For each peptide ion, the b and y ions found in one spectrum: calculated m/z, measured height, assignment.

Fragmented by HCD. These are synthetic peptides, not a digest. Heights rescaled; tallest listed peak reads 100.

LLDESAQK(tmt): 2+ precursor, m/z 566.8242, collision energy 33
227.175 50 b2
331.705 3 y4++
342.202 43 b3
376.276 100 y1
471.245 8 b4
504.334 96 y2
575.371 71 y3
662.403 72 y4
791.446 21 y5
906.473 37 y6

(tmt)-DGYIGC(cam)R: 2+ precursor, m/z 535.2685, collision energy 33
175.119 76 y1
335.150 6 y2
345.197 85 b1
392.171 11 y3
402.219 14 b2
505.255 12 y4
565.282 80 b3
668.318 8 y5
678.366 72 b4
725.340 100 y6
735.387 52 b5
895.418 30 b6

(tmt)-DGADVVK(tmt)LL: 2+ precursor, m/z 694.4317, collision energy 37
132.102 2 y1
345.197 100 b1
402.219 2 b2
473.256 2 b3
572.342 27 b7++
588.283 26 b4
602.444 17 y3
628.884 16 b8++
687.351 11 b5
701.512 7 y4
786.419 9 b6
800.581 11 y5
915.608 1 y6
1043.666 34 y8

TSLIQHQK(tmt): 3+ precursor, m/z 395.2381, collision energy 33
189.087 31 b2
321.200 97 y3++
376.276 86 y1
385.230 14 y4++
415.255 3 b4
441.772 50 y5++
498.314 42 y6++
504.334 100 y2
541.830 37 y7++
641.393 70 y3
769.452 17 y4

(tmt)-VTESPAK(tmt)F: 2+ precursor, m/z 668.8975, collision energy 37
329.239 58 b1
430.286 24 b2
523.344 25 y2
559.329 65 b3
586.358 32 b7++
594.381 9 y3
646.361 73 b4
691.434 100 y4
743.414 5 b5
778.466 65 y5
814.451 19 b6
907.509 23 y6
1008.556 85 y7

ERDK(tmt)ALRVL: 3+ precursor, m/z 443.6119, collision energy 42
132.102 55 y1
231.170 46 y2
286.151 38 b2
379.722 52 b4++
387.271 58 y3
401.178 61 b3
415.240 100 b5++
464.829 39 y6++
471.782 71 b6++
500.355 48 y4
522.342 59 y7++
571.393 84 y5

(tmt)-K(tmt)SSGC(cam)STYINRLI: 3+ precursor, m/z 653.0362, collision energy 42
132.102 5 y1
245.186 8 y2
294.218 10 b1++
337.734 10 b2++
381.250 12 b3++
401.287 10 y3
409.760 13 b4++
489.776 34 b5++
490.282 14 y8++
515.330 21 y4
533.292 44 b6++
583.816 100 b7++
587.428 8 b1
628.414 15 y5
665.347 51 b8++
674.460 3 b2
721.889 12 b9++
761.492 2 b3
778.911 13 b10++
791.477 14 y6
892.525 12 y7
979.557 11 y8
1065.576 3 b6
1139.588 5 y9
1166.624 4 b7
1196.609 6 y10
1283.641 7 y11
1329.687 2 b8
1370.673 10 y12

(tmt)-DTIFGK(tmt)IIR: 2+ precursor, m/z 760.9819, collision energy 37
175.119 66 y1
288.203 6 y2
345.197 58 b1
401.287 7 y3
446.245 34 b2
481.821 4 y6++
559.329 21 b3
560.842 18 b6++
588.887 66 y8++
617.384 28 b7++
673.926 32 b8++
706.397 15 b4
758.545 5 y4
763.419 12 b5
815.566 23 y5
962.635 41 y6
1075.719 25 y7
1120.677 17 b6
1176.767 100 y8
1233.761 16 b7
1346.845 49 b8

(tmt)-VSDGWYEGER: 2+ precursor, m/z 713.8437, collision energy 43
175.119 100 y1
304.162 35 y2
327.148 2 y5++
329.239 29 b1
361.183 64 y3
416.271 11 b2
490.226 10 y4
531.298 60 b3
588.319 48 b4
653.289 10 y5
774.398 39 b5
839.368 5 y6
896.390 88 y7
937.462 11 b6
1011.417 5 y8
1066.504 5 b7
1098.449 12 y9
1123.526 3 b8

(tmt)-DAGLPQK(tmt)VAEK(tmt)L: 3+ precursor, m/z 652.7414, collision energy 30
345.197 61 b1
416.234 19 b2
473.256 17 b3
489.360 25 y2
573.387 12 y6++
584.858 62 b7++
586.340 64 b4
618.402 19 y3
634.392 79 b8++
637.416 7 y7++
669.911 30 b9++
685.942 100 y8++
689.440 37 y4
734.432 33 b10++
742.484 5 y9++
770.995 13 y10++
788.508 16 y5
806.514 31 y11++

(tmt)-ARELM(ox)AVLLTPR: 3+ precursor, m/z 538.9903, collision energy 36
175.119 75 y1
229.158 17 b2++
272.172 33 y2
293.679 33 b3++
301.207 8 b1
350.221 8 b4++
373.219 25 y3
423.739 17 b5++
459.257 17 b6++
486.303 67 y4
508.792 42 b7++
565.334 58 b8++
599.388 100 y5
621.876 33 b9++
672.400 17 b10++
699.435 25 b4
720.926 8 b11++
769.493 42 y7